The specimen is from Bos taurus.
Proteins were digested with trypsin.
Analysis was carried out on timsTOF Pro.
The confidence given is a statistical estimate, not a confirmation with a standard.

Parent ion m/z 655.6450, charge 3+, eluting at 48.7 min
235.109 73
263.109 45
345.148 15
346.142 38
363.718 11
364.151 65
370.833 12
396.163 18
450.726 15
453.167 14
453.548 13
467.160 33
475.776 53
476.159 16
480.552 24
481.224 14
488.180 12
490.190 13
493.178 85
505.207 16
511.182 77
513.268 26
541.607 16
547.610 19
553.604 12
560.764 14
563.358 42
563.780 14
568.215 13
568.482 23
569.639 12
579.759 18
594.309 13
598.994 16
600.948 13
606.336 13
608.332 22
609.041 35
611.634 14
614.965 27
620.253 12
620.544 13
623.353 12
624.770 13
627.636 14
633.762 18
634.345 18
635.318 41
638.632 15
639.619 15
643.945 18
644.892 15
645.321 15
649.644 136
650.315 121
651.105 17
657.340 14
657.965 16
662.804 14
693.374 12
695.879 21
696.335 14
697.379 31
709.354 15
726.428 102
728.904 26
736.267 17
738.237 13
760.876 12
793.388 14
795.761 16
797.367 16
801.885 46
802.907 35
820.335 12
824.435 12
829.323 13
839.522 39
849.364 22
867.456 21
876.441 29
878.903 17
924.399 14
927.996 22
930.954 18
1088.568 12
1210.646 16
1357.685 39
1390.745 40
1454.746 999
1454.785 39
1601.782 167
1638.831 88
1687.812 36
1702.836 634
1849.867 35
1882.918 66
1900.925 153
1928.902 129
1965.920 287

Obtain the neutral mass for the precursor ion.
Computed: 1963.913 Da. Method: (m/z − 1.00728) × 3.

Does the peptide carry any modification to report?
Yes, this peptide has oxidation on M4 and oxidation on M6.

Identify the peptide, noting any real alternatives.
DFTM[Oxidation]PM[Oxidation]QDQLYFIKR (confidence 99%)

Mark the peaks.
563.358 -> y4, 726.428 -> y5 +Y, 363.718 -> y5++, 839.522 -> y6 +L, 1210.646 -> y9 +QDQ, 1357.685 -> y10 +M[Oxidation], 1454.746 -> y11 +P, 1601.782 -> y12 +M[Oxidation], 1702.836 -> y13 +T, 1849.867 -> y14 +F, 364.151 -> b3 +DFT, 511.182 -> b4 +M[Oxidation], 475.776 -> y7-NH3++, 1390.745 -> y11-CH4SO, 1638.831 -> y13-CH4SO, 346.142 -> b3-H2O, 493.178 -> b4-H2O, 235.109 -> a2, 649.644 -> precursor-H2O+++, 488.180 -> internal PM[Oxidation]QD

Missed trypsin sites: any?
1, located after K14.

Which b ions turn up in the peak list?
b3 and b4.

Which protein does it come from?
Ovarian and testicular apolipoprotein N (ApoN, Q68RU0), residues 223 to 237.

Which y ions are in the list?
y4, y5, y6, y9, y10, y11, y12, y13 and y14.